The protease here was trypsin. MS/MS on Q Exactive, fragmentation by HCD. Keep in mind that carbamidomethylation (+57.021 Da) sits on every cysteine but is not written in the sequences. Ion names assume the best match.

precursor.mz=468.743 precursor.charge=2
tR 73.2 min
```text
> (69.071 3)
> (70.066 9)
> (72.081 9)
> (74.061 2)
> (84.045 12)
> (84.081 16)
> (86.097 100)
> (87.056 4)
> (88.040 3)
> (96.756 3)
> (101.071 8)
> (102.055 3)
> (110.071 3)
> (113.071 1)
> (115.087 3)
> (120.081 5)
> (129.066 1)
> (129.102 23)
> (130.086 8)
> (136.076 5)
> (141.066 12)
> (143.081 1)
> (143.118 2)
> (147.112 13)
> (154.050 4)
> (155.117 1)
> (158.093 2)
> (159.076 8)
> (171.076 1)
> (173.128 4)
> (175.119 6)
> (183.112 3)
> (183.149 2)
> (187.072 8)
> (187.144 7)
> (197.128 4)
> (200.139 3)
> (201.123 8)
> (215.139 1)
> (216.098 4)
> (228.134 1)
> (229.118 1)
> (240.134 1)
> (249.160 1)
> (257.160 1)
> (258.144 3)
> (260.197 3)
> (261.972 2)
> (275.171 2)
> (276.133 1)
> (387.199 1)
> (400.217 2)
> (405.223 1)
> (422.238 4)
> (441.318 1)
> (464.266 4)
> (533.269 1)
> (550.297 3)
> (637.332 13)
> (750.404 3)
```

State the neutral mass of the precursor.
That works out to 935.471 Da: (m/z − 1.00728) × 2.

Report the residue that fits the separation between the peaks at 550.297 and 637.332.
A difference of 87.035 is observed; it matches serine (S), residue mass 87.032.

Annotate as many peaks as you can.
{"84.045": "immonium Q-17", "84.081": "immonium K-17", "86.097": "immonium L/I", "88.040": "immonium D", "101.071": "immonium Q", "120.081": "immonium F", "129.102": "y1-18", "130.086": "y1-17", "147.112": "y1", "159.076": "a2", "173.128": "int. IS-28", "183.112": "int. IS-18", "187.072": "b2", "201.123": "int. IS", "216.098": "int. SQ", "229.118": "int. DI", "257.160": "y2-18", "258.144": "y2-17", "275.171": "y2", "276.133": "int. QF", "422.238": "y3", "533.269": "y4-17", "550.297": "y4", "637.332": "y5"}

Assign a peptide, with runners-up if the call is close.
#1 ADISQFQK (prob. 99%)